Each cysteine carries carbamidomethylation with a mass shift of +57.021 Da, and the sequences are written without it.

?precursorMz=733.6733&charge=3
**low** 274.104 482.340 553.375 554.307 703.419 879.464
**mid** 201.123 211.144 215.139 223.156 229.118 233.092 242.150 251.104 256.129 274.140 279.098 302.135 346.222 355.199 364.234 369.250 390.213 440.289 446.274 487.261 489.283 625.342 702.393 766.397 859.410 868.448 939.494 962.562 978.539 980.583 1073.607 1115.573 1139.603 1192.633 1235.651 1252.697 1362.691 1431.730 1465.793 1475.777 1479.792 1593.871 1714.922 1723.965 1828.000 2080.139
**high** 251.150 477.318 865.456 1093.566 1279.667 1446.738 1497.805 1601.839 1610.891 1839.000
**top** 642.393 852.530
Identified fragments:
a2: 251.104
b2: 279.098
y5: 554.307
y6: 625.342
y13: 1446.738
First choice: YDSGSGWPSFYDVIAHGNVK, 90%
Error: -4.0 ppm
Explained intensity: 8%
Bonds covered: 4 of 19
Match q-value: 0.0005
Protein match: Peptide-methionine (R)-S-oxide reductase (NEMVEDRAFT_v1g90236, A7RQQ7)
Location: 56-75
Species: Nematostella vectensis
Order not fixed by the main ion series: Y1-D2, S3-W7, P8-I14, H16-K20

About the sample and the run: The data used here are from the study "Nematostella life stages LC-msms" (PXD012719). Species of origin: Nematostella vectensis. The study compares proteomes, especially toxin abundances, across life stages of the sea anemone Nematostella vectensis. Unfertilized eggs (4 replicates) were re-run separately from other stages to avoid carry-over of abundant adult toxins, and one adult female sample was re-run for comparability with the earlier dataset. Eggs dejellied with cysteine; lysis in 8 M urea/ammonium bicarbonate, DTT/iodoacetamide, trypsin digestion, C18 StageTip desalting; nanoUHPLC 180-min gradient on 50 cm PepMap C18, Q Exactive Plus, data-dependent top-15 HCD. The protein sample was treated with trypsin for digestion. Fragments with a clear isotope pattern were recalculated as singly charged ions.